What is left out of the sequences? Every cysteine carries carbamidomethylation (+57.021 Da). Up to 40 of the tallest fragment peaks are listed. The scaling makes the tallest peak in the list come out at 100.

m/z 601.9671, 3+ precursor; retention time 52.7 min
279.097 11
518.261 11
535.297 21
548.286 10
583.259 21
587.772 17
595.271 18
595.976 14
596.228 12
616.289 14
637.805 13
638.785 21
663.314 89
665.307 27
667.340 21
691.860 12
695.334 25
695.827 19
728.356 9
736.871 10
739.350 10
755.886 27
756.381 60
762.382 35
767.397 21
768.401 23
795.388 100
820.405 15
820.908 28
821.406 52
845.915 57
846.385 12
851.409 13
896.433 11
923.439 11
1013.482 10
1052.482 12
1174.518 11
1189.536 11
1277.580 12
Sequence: LTSILSHEEQMFVNR, probability 99%
Mods: none
Precursor error: -10.5 ppm
Matched intensity: 31%
Cleavages seen: 8 of 14
Protein: Versican core protein (VCAN, P13611)
Location: 3204-3218
Protein's organism: Homo sapiens
Precursor neutral mass: 1802.879 Da
Interpreted peaks: 535.297 [y(4)], 595.271 [y(9)^2], 595.976 [prec-H2O^3], 638.785 [y(10)^2], 695.334 [y(11)^2], 795.388 [y(13)^2], 845.915 [y(14)^2], 923.439 [y(7)], 1052.482 [y(8)], 1189.536 [y(9)]

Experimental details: The material is from Homo sapiens. Sample details: material: esophagogastric junction tissue. Enzyme used for proteolysis: trypsin. The data come from autoflex.